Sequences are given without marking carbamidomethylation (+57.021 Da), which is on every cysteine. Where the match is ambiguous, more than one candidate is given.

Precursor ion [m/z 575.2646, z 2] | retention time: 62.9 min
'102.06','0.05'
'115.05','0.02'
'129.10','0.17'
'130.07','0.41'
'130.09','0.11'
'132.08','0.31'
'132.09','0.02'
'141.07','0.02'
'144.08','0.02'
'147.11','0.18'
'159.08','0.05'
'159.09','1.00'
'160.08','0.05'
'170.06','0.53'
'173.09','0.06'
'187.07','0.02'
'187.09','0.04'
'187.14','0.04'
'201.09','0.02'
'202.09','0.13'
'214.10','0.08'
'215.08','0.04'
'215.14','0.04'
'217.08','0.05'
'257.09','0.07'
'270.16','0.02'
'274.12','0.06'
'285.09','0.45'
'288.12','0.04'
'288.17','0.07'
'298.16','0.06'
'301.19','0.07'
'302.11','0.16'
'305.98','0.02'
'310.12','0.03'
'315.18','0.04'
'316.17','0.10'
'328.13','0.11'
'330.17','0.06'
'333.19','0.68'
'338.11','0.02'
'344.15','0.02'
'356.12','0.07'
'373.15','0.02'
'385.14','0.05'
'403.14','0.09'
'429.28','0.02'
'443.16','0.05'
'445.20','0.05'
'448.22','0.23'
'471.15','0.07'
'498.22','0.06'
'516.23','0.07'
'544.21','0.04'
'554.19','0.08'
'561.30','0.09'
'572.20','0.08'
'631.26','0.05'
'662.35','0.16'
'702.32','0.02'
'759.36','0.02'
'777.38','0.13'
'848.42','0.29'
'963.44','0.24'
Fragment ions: 147.11 = y1 +K, 333.19 = y2 +W, 448.22 = y3 +D, 561.30 = y4 +I, 662.35 = y5 +T, 777.38 = y6 +D, 848.42 = y7 +A, 963.44 = y8 +D, 302.11 = b2 +WD, 373.15 = b3 +A, 129.10 = y1-18, 130.09 = y1-17, 315.18 = y2-18, 316.17 = y2-17, 759.36 = y6-18, 274.12 = a2, 159.08 = internal DA-28, 187.07 = internal DA, 187.14 = internal TI-28, 215.14 = internal TI, 217.08 = internal DT, 288.12 = internal ADT, 330.17 = internal DTI, 403.14 = internal DADT, 159.09 = immonium W
Top hit: WDADTIDWK
Confidence: confident
Modifications: none; Intensity explained: 54%; Cleavages seen: 8 of 8; Organism: Clostridioides difficile; Observed mass: 1148.515 Da

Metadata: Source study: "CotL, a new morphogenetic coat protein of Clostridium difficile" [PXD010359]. Source organism: Clostridioides difficile 630. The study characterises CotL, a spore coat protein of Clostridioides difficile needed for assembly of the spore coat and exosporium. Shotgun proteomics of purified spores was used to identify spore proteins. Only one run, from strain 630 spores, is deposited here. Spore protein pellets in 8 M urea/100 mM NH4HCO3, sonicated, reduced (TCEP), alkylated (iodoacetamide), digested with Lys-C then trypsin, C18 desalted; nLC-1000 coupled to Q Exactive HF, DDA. For digestion, trypsin was used. Instrument: Q Exactive HF; fragmentation: HCD.